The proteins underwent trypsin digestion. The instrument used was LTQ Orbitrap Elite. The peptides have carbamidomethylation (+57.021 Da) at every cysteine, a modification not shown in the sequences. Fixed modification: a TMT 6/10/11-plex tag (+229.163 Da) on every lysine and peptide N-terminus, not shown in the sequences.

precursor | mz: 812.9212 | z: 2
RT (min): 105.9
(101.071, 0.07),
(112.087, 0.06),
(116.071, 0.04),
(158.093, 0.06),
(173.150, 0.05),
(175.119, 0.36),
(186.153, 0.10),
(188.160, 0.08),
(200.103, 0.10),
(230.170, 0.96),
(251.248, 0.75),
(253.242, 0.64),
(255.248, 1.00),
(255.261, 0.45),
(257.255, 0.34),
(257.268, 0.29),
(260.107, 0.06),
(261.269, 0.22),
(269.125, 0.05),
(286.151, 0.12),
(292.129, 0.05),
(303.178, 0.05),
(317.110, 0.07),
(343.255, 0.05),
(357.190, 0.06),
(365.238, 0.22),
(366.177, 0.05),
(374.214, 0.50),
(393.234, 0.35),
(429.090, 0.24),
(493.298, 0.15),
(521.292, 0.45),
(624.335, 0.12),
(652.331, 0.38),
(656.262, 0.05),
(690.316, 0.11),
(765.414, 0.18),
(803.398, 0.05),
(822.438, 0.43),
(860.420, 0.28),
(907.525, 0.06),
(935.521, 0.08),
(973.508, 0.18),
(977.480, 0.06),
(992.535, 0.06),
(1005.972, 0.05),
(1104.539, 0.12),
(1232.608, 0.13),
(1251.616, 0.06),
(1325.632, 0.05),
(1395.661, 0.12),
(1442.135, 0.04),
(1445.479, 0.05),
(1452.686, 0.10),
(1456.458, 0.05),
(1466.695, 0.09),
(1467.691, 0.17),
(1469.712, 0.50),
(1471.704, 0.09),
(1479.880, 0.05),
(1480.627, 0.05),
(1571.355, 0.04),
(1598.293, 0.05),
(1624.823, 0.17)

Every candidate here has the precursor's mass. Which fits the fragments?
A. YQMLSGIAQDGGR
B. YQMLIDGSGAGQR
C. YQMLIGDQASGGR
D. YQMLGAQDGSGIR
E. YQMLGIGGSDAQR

Answer E: YQMLGIGGSDAQR. Totals of matched b and y ions: 9 for A, 10 for B, 11 for C, 11 for D and 17 for E.

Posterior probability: 0.99
Fragment ions:
y1 175.119
y2 303.178
y3 374.214
y7 690.316
y8 803.398
y9 860.420
y10 973.508
y11 1104.539
y12 1232.608
b1 393.234
b2 521.292
b3 652.331
b4 765.414
b5 822.438
b6 935.521
b7 992.535
b10 1251.616
y1-NH3 158.093
y2-NH3 286.151
y3-NH3 357.190
a1 365.238
a2 493.298
a3 624.335
a6 907.525
prec 1624.823
internal GGSD 317.110
Imm-Q 101.071
Imm-R-NH3 112.087
intact tag 230.170